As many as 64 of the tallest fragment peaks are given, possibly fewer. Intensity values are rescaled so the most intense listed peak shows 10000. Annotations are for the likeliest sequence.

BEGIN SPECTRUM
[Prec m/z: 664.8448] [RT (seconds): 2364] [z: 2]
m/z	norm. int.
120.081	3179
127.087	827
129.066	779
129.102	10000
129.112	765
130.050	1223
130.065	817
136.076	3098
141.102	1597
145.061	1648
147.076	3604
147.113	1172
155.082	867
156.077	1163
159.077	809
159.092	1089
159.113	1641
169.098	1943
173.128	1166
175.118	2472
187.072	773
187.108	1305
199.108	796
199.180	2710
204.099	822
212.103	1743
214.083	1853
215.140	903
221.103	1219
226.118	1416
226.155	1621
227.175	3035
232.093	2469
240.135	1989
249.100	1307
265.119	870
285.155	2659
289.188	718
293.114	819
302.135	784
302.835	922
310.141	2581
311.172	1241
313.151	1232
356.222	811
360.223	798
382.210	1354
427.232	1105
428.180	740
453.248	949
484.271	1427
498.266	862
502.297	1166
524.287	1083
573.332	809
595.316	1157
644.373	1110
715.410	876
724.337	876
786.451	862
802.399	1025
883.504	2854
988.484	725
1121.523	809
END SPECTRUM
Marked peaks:
mz,ion
147.113,y1 +K
289.188,y3 +AA
360.223,y4 +A
502.297,y6 +AA
573.332,y7 +A
644.373,y8 +A
715.410,y9 +A
786.451,y10 +A
883.504,y11 +P
145.061,b2 +SG
232.093,b3 +S
129.102,y1-H2O
214.083,b3-H2O
313.151,b4-H2O
428.180,b5-H2O
204.099,a3
Peptide: SGSVDPAAAAAAAAAK, 0.99
Formula: C55H93N17O21
Share of listed intensity explained: 30%
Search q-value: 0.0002
Observed mass: 1327.675 Da
Residues the ladder does not order: S1-G2, V4-D5

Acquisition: The sample: material: conidial surface peptides (trypsin shaving); medium: potato dextrose agar. enzyme=trypsin. Instrument: Q Exactive HF.